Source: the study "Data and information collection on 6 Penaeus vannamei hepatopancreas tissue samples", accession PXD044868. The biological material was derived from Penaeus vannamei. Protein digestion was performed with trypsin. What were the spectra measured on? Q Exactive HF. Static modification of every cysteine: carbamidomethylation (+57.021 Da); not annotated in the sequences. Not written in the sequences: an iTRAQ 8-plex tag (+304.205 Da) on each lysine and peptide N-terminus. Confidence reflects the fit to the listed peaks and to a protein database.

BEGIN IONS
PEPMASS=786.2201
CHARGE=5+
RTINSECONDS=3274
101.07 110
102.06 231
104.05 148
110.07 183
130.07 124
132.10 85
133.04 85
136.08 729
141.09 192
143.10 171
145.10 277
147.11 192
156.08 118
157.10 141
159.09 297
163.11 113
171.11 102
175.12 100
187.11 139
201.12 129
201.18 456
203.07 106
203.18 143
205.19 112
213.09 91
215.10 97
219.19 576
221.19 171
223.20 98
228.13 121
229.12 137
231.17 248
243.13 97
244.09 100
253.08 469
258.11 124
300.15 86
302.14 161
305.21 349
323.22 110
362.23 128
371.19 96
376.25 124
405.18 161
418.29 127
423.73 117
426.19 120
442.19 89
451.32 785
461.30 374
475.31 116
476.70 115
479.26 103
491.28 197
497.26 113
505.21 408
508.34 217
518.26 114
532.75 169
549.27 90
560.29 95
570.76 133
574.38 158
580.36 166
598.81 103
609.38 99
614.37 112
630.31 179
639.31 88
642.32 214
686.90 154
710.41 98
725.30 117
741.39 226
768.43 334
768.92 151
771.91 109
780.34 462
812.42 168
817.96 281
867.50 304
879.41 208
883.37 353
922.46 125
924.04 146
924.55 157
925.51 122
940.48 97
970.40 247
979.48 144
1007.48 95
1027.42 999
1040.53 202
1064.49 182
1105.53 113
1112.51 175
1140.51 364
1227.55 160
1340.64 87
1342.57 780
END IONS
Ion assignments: 451.32 [y1]; 508.34 [y2]; 609.38 [y3]; 940.48 [y6]; 686.90 [y7++]; 768.43 [y8++]; 817.96 [y9++]; 867.50 [y10++]; 924.04 [y11++]; 376.25 [b1]; 491.28 [b2]; 780.34 [b4]; 879.41 [b5]; 1007.48 [b6]; 1064.49 [b7]; 1227.55 [b8]; 1340.64 [b9]; 922.46 [y6-H2O]; 979.48 [a6]; 101.07 [Q immonium]; 102.06 [E immonium]; 133.04 [C(cam) immonium]; 136.08 [Y immonium]; 305.21 [whole tag]
Call: ADCEVQGYIGVQDLEVLVVYKDDTTGK
Estimated probability: 99%
Molecular formula: C152[13C]21H280N41[15N]3O56S
Source protein: Fibronectin type-III domain-containing protein (C7M84_009145, A0A3R7PHX2)
Protein's organism: Penaeus vannamei